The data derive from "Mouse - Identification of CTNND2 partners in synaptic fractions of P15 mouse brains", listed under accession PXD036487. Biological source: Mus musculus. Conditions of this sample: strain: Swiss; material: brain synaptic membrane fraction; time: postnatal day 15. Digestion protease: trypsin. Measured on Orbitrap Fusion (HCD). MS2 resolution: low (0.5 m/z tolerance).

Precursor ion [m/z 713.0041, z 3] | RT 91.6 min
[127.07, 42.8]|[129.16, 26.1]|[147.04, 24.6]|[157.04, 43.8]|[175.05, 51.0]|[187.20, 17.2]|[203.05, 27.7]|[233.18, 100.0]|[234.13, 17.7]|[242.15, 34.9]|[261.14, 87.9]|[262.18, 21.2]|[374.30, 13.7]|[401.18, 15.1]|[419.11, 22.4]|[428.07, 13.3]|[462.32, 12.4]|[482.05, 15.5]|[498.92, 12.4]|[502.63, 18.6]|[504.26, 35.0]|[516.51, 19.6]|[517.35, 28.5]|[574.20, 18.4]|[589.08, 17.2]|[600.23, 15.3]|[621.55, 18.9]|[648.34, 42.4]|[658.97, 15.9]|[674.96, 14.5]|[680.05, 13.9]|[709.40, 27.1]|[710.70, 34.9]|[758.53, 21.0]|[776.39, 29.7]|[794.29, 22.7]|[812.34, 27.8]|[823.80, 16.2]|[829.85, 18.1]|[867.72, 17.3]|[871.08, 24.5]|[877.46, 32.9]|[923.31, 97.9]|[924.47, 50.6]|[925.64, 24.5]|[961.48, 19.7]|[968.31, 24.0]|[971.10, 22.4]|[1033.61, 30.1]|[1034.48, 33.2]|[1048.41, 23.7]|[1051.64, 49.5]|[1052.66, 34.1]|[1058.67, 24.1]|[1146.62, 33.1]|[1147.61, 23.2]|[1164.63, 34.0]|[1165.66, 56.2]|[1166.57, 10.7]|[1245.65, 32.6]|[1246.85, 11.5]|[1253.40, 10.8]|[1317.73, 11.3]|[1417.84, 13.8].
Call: AMSDDTVTAVCCTLHEVITK
Estimated confidence: near certain, 99%
Other candidates: -
Mods: none; Cleavages seen: 7 of 19; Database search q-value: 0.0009; Source protein: Catenin delta-2 (Ctnnd2, O35927); Observed mass: 2135.990 Da; Residues whose order the peaks leave open: S3-V7, C11-T19
Fragment assignments:
[127.07, 42.8] = ?|[129.16, 26.1] = y1-H2O|[147.04, 24.6] = y1|[157.04, 43.8] = ?|[175.05, 51.0] = a2|[187.20, 17.2] = ?|[203.05, 27.7] = b2|[233.18, 100.0] = ?|[234.13, 17.7] = ?|[242.15, 34.9] = ?|[261.14, 87.9] = ?|[262.18, 21.2] = ?|[374.30, 13.7] = ?|[401.18, 15.1] = ?|[419.11, 22.4] = ?|[428.07, 13.3] = ?|[462.32, 12.4] = ?|[482.05, 15.5] = ?|[498.92, 12.4] = ?|[502.63, 18.6] = ?|[504.26, 35.0] = ?|[516.51, 19.6] = ?|[517.35, 28.5] = ?|[574.20, 18.4] = y10++|[589.08, 17.2] = ?|[600.23, 15.3] = ?|[621.55, 18.9] = ?|[648.34, 42.4] = ?|[658.97, 15.9] = y12++|[674.96, 14.5] = ?|[680.05, 13.9] = ?|[709.40, 27.1] = y13++ or y6-NH3|[710.70, 34.9] = ?|[758.53, 21.0] = ?|[776.39, 29.7] = ?|[794.29, 22.7] = ?|[812.34, 27.8] = ?|[823.80, 16.2] = ?|[829.85, 18.1] = ?|[867.72, 17.3] = ?|[871.08, 24.5] = ?|[877.46, 32.9] = ?|[923.31, 97.9] = ?|[924.47, 50.6] = ?|[925.64, 24.5] = ?|[961.48, 19.7] = ?|[968.31, 24.0] = y18++|[971.10, 22.4] = ?|[1033.61, 30.1] = y19++|[1034.48, 33.2] = ?|[1048.41, 23.7] = ?|[1051.64, 49.5] = ?|[1052.66, 34.1] = ?|[1058.67, 24.1] = ?|[1146.62, 33.1] = y10|[1147.61, 23.2] = y10 iso1|[1164.63, 34.0] = ?|[1165.66, 56.2] = ?|[1166.57, 10.7] = ?|[1245.65, 32.6] = y11|[1246.85, 11.5] = y11 iso1|[1253.40, 10.8] = ?|[1317.73, 11.3] = ?|[1417.84, 13.8] = y13.